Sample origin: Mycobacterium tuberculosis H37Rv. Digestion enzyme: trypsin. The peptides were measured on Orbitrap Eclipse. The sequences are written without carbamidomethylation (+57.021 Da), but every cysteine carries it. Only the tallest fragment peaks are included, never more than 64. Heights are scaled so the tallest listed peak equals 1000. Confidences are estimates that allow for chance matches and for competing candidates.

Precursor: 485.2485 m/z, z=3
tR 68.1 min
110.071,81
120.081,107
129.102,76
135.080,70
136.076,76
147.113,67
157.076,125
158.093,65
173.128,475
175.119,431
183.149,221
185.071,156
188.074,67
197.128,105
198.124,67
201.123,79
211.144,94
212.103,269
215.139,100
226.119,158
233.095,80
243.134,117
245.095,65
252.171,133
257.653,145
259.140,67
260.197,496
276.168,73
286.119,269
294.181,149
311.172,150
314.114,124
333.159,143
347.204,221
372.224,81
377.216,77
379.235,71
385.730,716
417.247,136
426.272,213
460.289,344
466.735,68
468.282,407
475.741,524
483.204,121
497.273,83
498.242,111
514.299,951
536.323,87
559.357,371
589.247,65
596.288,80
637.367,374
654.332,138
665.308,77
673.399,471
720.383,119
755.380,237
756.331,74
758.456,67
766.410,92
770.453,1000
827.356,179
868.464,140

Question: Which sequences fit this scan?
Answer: THPM(ox)LCALPIER
Confidence in the match: 99%
Also possible: none

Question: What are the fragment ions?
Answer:
y1: 175.119
y3: 417.247
y4: 514.299
y4^2: 257.653
b4: 483.204
b5: 596.288
b7: 827.356
y1-NH3: 158.093
y4-NH3: 497.273
imm H: 110.071
Probably mixed in: SIPNVLATR (2+), giving b2 201.123, y2 276.168, y3 347.204, y4 460.289, y5 559.357, y6 673.399, y7 770.453